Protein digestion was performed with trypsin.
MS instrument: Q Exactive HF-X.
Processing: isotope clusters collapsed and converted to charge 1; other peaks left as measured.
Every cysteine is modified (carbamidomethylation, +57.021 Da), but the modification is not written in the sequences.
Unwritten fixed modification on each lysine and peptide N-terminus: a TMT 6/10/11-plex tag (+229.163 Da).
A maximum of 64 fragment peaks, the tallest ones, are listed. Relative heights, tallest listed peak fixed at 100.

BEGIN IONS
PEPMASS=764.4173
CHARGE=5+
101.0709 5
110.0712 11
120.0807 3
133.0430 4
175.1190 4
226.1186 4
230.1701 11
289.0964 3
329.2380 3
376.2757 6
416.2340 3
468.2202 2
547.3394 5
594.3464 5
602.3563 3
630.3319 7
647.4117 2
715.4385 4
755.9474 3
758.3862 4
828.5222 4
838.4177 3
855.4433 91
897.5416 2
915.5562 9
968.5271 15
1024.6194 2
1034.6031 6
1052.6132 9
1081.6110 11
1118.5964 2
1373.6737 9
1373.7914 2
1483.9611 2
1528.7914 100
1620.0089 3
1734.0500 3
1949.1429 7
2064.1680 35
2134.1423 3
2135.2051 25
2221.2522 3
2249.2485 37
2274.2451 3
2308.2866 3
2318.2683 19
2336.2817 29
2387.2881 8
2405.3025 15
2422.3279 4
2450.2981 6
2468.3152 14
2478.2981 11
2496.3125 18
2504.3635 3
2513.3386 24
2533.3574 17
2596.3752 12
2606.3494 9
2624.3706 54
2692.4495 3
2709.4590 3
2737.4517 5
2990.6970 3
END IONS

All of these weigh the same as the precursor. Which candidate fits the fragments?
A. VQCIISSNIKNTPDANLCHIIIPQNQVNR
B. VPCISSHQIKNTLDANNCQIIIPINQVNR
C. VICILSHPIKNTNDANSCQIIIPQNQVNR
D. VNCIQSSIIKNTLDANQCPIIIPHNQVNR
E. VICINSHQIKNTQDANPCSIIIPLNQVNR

Pick C, VICILSHPIKNTNDANSCQIIIPQNQVNR. Match counts for b and y ions: 9 for A, 3 for B, 22 for C, 4 for D and 5 for E.

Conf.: firm, 99%
Fragment assignments: 101.0709 (immonium Q), 110.0712 (immonium H), 133.0430 (immonium C(cam)), 175.1190 (y1), 226.1186 (PQ internal), 230.1701 (intact tag), 289.0964 (CQ internal), 329.2380 (b1), 468.2202 (PQNQ internal), 602.3563 (b3), 630.3319 (y5), 715.4385 (b4), 758.3862 (y6), 828.5222 (b5), 838.4177 (y7-NH3), 855.4433 (y7), 897.5416 (b6-H2O), 915.5562 (b6), 968.5271 (y8), 1024.6194 (a7), 1034.6031 (b7-H2O), 1052.6132 (b7), 1081.6110 (y9), 1620.0089 (b10), 1734.0500 (b11), 1949.1429 (b13), 2064.1680 (b14), 2135.2051 (b15), 2221.2522 (a16), 2249.2485 (b16), 2308.2866 (a17), 2318.2683 (b17-H2O), 2336.2817 (b17), 2468.3152 (a18), 2478.2981 (b18-H2O), 2496.3125 (b18), 2596.3752 (a19), 2606.3494 (b19-H2O), 2624.3706 (b19), 2709.4590 (a20), 2737.4517 (b20)